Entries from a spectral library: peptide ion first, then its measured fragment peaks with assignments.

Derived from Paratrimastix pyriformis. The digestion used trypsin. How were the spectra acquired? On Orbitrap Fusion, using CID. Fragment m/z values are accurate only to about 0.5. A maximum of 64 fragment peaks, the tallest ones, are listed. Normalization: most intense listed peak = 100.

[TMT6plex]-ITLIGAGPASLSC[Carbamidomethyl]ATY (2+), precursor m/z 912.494
m/z 283.1 | rel_int 3 | assignment y2+
m/z 336.3 | rel_int 3 | assignment y3-H2O+
m/z 343.3 | rel_int 14 | assignment b1+
m/z 420.2 | rel_int 5
m/z 444.4 | rel_int 9 | assignment b2+
m/z 496.2 | rel_int 3 | assignment y4-H2O+
m/z 512.3 | rel_int 3
m/z 514.4 | rel_int 7 | assignment y4+
m/z 546.8 | rel_int 4
m/z 556.0 | rel_int 3
m/z 557.4 | rel_int 24 | assignment b3+
m/z 583.1 | rel_int 6 | assignment y5-H2O+
m/z 601.1 | rel_int 15 | assignment y5+
m/z 602.2 | rel_int 3 | assignment y5+ iso1
m/z 603.3 | rel_int 10
m/z 612.3 | rel_int 6
m/z 620.3 | rel_int 4
m/z 655.9 | rel_int 8
m/z 669.3 | rel_int 2
m/z 670.4 | rel_int 100 | assignment b4+
m/z 671.8 | rel_int 5
m/z 681.2 | rel_int 4
m/z 714.3 | rel_int 5 | assignment y6+
m/z 725.9 | rel_int 23
m/z 726.8 | rel_int 6
m/z 727.5 | rel_int 12 | assignment b5+
m/z 771.4 | rel_int 17
m/z 783.5 | rel_int 2 | assignment y7-H2O+
m/z 798.6 | rel_int 38 | assignment b6+
m/z 800.1 | rel_int 4
m/z 801.3 | rel_int 16 | assignment y7+
m/z 807.9 | rel_int 4
m/z 812.9 | rel_int 11
m/z 822.0 | rel_int 65
m/z 823.5 | rel_int 2
m/z 827.3 | rel_int 2
m/z 845.4 | rel_int 4
m/z 855.6 | rel_int 15 | assignment b7+
m/z 889.5 | rel_int 2
m/z 893.7 | rel_int 2
m/z 894.5 | rel_int 16
m/z 896.3 | rel_int 2
m/z 903.5 | rel_int 38 | assignment precursor-H2O++
m/z 955.4 | rel_int 5
m/z 969.4 | rel_int 9 | assignment y9+
m/z 973.5 | rel_int 8
m/z 974.3 | rel_int 2
m/z 1023.8 | rel_int 30 | assignment b9+
m/z 1026.5 | rel_int 26 | assignment y10+
m/z 1027.9 | rel_int 4
m/z 1097.6 | rel_int 5 | assignment y11+
m/z 1110.8 | rel_int 9 | assignment b10+
m/z 1136.6 | rel_int 3 | assignment y12-H2O+
m/z 1154.6 | rel_int 75 | assignment y12+
m/z 1155.6 | rel_int 9 | assignment y12+ iso1
m/z 1157.4 | rel_int 2
m/z 1205.8 | rel_int 6 | assignment b11-H2O+
m/z 1224.1 | rel_int 46 | assignment b11+
m/z 1267.8 | rel_int 14 | assignment y13+
m/z 1311.0 | rel_int 18 | assignment b12+
m/z 1380.9 | rel_int 7 | assignment y14+
m/z 1471.0 | rel_int 9 | assignment b13+
m/z 1482.0 | rel_int 16 | assignment y15+
m/z 1542.0 | rel_int 6 | assignment b14+
Certainty: almost certain, 99%